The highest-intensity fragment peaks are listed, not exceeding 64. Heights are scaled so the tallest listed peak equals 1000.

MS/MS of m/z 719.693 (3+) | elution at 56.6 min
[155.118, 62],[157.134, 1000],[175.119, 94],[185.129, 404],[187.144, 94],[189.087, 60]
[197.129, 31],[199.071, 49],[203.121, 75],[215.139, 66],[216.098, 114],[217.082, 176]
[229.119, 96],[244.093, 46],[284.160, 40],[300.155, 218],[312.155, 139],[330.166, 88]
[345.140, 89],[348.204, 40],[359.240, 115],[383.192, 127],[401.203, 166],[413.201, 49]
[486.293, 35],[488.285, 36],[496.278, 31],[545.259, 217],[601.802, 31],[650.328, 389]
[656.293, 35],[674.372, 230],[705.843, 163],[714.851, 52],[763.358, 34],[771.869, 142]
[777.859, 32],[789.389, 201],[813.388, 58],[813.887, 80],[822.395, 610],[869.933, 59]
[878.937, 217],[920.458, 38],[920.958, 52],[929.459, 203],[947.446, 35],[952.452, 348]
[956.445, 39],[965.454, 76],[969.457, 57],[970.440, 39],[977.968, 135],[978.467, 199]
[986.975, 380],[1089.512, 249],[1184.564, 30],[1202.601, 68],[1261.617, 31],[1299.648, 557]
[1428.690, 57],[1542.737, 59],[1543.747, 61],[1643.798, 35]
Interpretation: ALDTLTNEPLHYDWEALR (99%)
Share of listed intensity explained: 90%
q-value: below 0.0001
Protein's organism: Photorhabdus laumondii
Order taken from the database: A1-L2, D13-W14, A16-L17
Annotation: 157.13 = a2 | 175.12 = y1 | 185.13 = b2 | 187.14 = int TL-CO | 189.09 = int DT-CO | 197.13 = int TL-H2O | 199.07 = int DT-H2O | 215.14 = int TL | 216.10 = int TN | 217.08 = int DT | 229.12 = int LD | 244.09 = int NE | 300.16 = b3 | 312.16 = int LDT-H2O | 330.17 = int LDT | 345.14 = int TNE | 348.20 = int PLH | 359.24 = y3 | 383.19 = b4-H2O | 401.20 = b4 | 488.29 = y4 | 496.28 = b5-H2O | 545.26 = y8^2+ | 601.80 = y9^2+ | 650.33 = y10^2+ | 705.84 = y11-H2O^2+ | 714.85 = y11^2+ | 763.36 = y12-NH3^2+ | 771.87 = y12^2+ | 789.39 = y6 | 813.39 = y13-H2O^2+ | 813.89 = y13-NH3^2+ | 822.40 = y13^2+ | 869.93 = y14-H2O^2+ | 878.94 = y14^2+ | 920.46 = y15-H2O^2+ | 920.96 = y15-H2O^2+ 13C | 929.46 = y15^2+ | 952.45 = y7 | 977.97 = y16-H2O^2+ | 978.47 = y16-NH3^2+ | 986.98 = y16^2+ | 1089.51 = y8 | 1202.60 = y9 | 1299.65 = y10 | 1428.69 = y11 | 1542.74 = y12 | 1543.75 = y12 13C

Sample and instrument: Biological source: Photorhabdus laumondii. The study examines how the Hfq-dependent small RNA ArcZ controls specialized metabolite production in entomopathogenic bacteria by base-pairing with the mRNA of the repressor HexA. Label-free proteomics of bacterial cell pellets was used alongside transcriptomics to describe the regulon. The proteins had been digested by trypsin. Run on Q Exactive.